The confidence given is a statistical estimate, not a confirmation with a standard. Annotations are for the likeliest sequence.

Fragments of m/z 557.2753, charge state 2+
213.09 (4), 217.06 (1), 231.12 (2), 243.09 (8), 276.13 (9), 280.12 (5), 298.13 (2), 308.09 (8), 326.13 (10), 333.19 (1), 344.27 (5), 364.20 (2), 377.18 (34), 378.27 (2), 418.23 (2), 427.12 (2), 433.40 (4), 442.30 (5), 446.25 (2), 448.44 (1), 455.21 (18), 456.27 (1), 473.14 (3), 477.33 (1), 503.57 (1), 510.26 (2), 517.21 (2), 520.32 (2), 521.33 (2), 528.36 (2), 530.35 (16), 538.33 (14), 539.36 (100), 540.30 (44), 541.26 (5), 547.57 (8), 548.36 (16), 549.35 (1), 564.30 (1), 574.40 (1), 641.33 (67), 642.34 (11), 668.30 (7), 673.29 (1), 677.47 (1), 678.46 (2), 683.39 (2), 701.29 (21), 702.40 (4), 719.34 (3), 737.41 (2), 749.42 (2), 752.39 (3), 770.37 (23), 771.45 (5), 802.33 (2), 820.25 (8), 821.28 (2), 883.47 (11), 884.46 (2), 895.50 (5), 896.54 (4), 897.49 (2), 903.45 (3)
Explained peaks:
* 276.13 = y2+ +TR
* 377.18 = y3+ +T
* 540.30 = y4+ +Y
* 641.33 = y5+ +T
* 770.37 = y6+ +E
* 883.47 = y7+ +L
* 442.30 = y7++
* 231.12 = b2+ +ET
* 344.27 = b3+ +L
* 473.14 = b4+ +E
* 752.39 = y6-H2O+
* 213.09 = b2-H2O+
* 326.13 = b3-H2O+
* 455.21 = b4-H2O+
* 719.34 = b6-H2O+
* 548.36 = precursor-H2O++
* 378.27 = y3+ iso1
* 456.27 = b4-H2O+ iso1
* 541.26 = y4+ iso1
* 642.34 = y5+ iso1
* 771.45 = y6+ iso1
* 884.46 = y7+ iso1
ID: ETLETYTTR [very strong]
Mods: none
Elemental formula: C47H76N12O19
Monoisotopic mass: 1112.5350 Da
Error: +1.0 ppm
Explained intensity: 53%
Bond coverage: 6 of 8
Measured neutral mass: 1112.536 Da

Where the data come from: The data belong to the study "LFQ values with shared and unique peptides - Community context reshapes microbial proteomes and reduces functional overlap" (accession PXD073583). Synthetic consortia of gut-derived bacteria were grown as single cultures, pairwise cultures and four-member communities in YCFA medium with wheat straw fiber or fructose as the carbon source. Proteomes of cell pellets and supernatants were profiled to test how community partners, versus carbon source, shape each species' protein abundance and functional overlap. Experimental condition: medium: YCFA medium. The protein sample was treated with trypsin for digestion. Fragmented by CID. Fragment masses are of low resolution, good to about 0.5 m/z.